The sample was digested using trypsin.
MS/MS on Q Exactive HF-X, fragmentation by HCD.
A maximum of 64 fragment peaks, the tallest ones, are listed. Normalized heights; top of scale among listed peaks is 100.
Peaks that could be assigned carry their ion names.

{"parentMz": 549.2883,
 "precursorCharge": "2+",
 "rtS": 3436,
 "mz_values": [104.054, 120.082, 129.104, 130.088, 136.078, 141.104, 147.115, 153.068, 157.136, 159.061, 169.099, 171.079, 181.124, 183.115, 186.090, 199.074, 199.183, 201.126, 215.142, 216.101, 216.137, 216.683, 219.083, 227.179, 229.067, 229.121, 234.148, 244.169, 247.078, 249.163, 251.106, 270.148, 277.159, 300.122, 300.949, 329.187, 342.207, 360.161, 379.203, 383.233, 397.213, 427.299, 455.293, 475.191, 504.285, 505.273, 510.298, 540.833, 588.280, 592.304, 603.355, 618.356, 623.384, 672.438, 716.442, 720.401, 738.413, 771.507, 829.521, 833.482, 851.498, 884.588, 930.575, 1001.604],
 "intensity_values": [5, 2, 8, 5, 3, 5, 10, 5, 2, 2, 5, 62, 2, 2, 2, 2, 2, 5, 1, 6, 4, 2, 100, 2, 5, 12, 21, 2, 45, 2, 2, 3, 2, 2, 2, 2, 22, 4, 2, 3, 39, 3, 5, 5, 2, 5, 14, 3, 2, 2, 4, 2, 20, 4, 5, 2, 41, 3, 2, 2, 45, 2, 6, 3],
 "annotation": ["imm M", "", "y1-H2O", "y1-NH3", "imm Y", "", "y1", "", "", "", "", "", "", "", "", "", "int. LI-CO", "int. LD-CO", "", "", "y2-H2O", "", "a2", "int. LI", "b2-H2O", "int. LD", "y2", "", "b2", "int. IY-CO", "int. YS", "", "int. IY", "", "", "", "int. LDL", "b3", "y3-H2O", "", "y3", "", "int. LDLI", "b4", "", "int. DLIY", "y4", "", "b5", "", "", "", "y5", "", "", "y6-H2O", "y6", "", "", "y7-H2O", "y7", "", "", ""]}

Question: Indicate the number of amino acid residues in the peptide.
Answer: 9 residues in total.

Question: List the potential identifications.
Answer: DMLDLIYSK
Chance of being right: 0.99

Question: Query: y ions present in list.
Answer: y1, y2, y3, y4, y5, y6 and y7.